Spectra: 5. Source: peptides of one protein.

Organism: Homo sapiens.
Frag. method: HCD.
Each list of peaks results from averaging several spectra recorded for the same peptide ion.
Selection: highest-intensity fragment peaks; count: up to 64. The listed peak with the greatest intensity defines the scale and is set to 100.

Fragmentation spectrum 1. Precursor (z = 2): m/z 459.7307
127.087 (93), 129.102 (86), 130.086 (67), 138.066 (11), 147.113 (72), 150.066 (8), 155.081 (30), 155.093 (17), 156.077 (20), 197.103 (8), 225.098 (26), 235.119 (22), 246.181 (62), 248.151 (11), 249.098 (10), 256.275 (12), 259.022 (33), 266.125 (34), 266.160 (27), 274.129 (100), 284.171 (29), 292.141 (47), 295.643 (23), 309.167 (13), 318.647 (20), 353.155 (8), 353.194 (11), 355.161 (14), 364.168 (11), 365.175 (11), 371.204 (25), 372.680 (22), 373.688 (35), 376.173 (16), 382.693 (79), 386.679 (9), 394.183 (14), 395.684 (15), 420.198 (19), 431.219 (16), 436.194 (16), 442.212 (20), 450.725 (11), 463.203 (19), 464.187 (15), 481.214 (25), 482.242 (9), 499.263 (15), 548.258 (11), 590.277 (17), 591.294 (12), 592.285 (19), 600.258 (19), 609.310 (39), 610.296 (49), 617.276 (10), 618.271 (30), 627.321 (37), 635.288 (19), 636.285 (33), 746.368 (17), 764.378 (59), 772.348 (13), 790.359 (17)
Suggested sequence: GPHQQSHK
Confidence in the match: high, 99%
Marked peaks: {"127.087": "a(2)", "129.102": "y(1)-H2O", "130.086": "y(1)-NH3", "147.113": "y(1)", "155.081": "b(2)", "197.103": "int SH-CO", "225.098": "int SH", "235.119": "int PH", "266.125": "int HQ", "266.160": "y(2)-H2O", "274.129": "b(3)-H2O", "284.171": "y(2)", "292.141": "b(3)", "353.155": "int QSH", "353.194": "y(3)-H2O", "371.204": "y(3)", "373.688": "y(6)-H2O 2+", "382.693": "y(6) 2+", "386.679": "b(7) 2+", "394.183": "int HQQ", "420.198": "b(4)", "431.219": "y(7) 2+", "450.725": "parent-H2O 2+", "481.214": "int HQQS", "499.263": "y(4)", "548.258": "b(5)", "609.310": "y(5)-H2O", "610.296": "y(5)-NH3", "617.276": "b(6)-H2O", "627.321": "y(5)", "635.288": "b(6)", "746.368": "y(6)-H2O", "764.378": "y(6)", "772.348": "b(7)"}

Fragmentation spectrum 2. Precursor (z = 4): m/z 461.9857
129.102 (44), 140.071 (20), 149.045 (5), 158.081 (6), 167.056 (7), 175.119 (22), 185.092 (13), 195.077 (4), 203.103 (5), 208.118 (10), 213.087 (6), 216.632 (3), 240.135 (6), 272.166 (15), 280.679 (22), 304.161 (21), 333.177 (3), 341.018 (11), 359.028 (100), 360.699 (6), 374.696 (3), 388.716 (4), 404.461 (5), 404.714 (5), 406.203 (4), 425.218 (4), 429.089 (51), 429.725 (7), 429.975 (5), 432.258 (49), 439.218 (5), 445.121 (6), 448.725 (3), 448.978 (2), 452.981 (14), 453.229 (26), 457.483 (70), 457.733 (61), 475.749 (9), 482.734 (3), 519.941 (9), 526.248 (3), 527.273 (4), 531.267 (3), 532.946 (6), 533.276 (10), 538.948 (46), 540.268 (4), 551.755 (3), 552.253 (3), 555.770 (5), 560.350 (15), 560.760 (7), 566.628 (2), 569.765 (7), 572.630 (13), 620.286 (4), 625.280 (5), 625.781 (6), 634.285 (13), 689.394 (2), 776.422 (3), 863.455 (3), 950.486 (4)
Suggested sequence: ETGGKRHESSSEKKER
Confidence in the match: high, 99%
Marked peaks: {"175.119": "y(1)", "203.103": "a(2)", "208.118": "y(3)-NH3 2+", "213.087": "b(2)-H2O", "216.632": "y(3) 2+", "272.166": "y(4)-NH3 2+", "280.679": "y(4) 2+", "304.161": "y(2)", "374.696": "b(7)-H2O 2+", "388.716": "y(6) 2+", "404.461": "y(14) 4+", "404.714": "y(14) 4+ iso1", "406.203": "y(10) 3+", "429.725": "y(15) 4+", "429.975": "y(15) 4+ iso1", "432.258": "y(3)", "439.218": "b(8)-H2O 2+", "457.483": "parent-H2O 4+", "457.733": "parent-NH3 4+", "475.749": "y(8) 2+", "482.734": "b(9)-H2O 2+", "519.941": "y(13) 3+", "526.248": "b(10)-H2O 2+", "531.267": "y(9)-H2O 2+", "538.948": "y(14) 3+", "540.268": "y(9) 2+", "560.350": "y(4)", "569.765": "b(11)-H2O 2+", "572.630": "y(15) 3+", "634.285": "b(12)-H2O 2+", "689.394": "y(5)", "776.422": "y(6)", "863.455": "y(7)", "950.486": "y(8)"}

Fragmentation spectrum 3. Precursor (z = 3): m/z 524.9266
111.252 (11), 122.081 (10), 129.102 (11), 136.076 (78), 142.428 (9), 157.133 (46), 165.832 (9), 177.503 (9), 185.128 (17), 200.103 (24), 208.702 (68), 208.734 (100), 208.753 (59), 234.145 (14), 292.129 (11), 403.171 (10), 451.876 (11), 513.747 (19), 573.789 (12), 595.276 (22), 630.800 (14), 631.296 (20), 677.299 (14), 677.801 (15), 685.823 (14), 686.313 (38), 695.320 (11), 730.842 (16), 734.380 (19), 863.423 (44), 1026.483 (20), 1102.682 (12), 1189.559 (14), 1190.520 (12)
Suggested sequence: LAQAYYESTRKEN
Confidence in the match: high, 99%
Marked peaks: {"136.076": "Imm-Y", "157.133": "a(2)", "185.128": "b(2)", "200.103": "int AQ", "513.747": "y(8) 2+", "595.276": "y(9) 2+", "630.800": "y(10) 2+", "631.296": "y(10) 2+ iso1", "685.823": "y(11)-H2O 2+", "686.313": "y(11)-NH3 2+", "734.380": "y(6)", "863.423": "y(7)", "1026.483": "y(8)", "1189.559": "y(9)"}

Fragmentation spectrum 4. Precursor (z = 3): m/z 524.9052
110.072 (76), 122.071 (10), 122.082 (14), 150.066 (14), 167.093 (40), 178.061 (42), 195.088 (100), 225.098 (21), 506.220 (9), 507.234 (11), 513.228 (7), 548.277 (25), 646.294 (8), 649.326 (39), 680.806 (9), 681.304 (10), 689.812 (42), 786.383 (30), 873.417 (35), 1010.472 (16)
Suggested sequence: GHSGSHHSHTTSQGR
Confidence in the match: high, 99%
Marked peaks: {"110.072": "Imm-H", "167.093": "a(2)", "195.088": "b(2)", "225.098": "int HS", "548.277": "y(5)", "646.294": "y(12) 2+", "649.326": "y(6)", "680.806": "y(13)-H2O 2+", "681.304": "y(13)-NH3 2+", "689.812": "y(13) 2+", "786.383": "y(7)", "873.417": "y(8)", "1010.472": "y(9)"}

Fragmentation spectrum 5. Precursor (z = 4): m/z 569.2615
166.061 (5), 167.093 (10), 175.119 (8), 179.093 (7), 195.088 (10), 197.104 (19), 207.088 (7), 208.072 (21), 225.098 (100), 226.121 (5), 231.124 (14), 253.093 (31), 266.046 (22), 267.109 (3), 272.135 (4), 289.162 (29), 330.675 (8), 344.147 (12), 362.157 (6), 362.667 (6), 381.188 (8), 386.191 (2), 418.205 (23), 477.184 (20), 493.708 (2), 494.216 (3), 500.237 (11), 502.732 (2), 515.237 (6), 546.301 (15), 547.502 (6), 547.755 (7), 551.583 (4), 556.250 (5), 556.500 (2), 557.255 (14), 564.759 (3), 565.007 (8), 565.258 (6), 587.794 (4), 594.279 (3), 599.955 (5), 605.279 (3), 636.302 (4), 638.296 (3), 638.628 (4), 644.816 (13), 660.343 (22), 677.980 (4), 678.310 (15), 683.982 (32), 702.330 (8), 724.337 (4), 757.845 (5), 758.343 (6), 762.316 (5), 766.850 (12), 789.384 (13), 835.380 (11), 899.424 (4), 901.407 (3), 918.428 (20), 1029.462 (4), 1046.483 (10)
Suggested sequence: SHHDKHEDNKQEENKENR
Confidence in the match: high, 99%
Marked peaks: {"175.119": "y(1)", "197.104": "a(2)", "207.088": "b(2)-H2O", "225.098": "b(2)", "253.093": "int HD", "267.109": "int HE", "272.135": "y(2)-NH3", "289.162": "y(2)", "330.675": "y(5) 2+", "344.147": "b(3)-H2O", "362.157": "b(3)", "362.667": "b(6)-H2O 2+", "381.188": "int HDK", "386.191": "y(6)-H2O 2+", "418.205": "y(3)", "477.184": "b(4)", "493.708": "b(8) 2+", "515.237": "y(8)-NH3 2+", "546.301": "y(4)", "547.502": "y(17) 4+", "547.755": "y(17) 4+ iso1", "557.255": "y(13) 3+", "564.759": "parent-H2O 4+", "565.007": "parent-NH3 4+", "565.258": "parent-NH3 4+ iso1", "587.794": "y(9) 2+", "599.955": "y(14) 3+", "605.279": "b(5)", "636.302": "y(10)-NH3 2+", "638.296": "y(15) 3+", "638.628": "y(15) 3+ iso1", "644.816": "y(10) 2+", "660.343": "y(5)", "683.982": "y(16) 3+", "702.330": "y(11) 2+", "757.845": "y(12)-H2O 2+", "758.343": "y(12)-NH3 2+", "766.850": "y(12) 2+", "789.384": "y(6)", "835.380": "y(13) 2+", "899.424": "y(14) 2+", "901.407": "y(7)-NH3", "918.428": "y(7)", "1029.462": "y(8)-NH3", "1046.483": "y(8)"}

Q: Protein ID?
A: Filaggrin (FLG, P20930).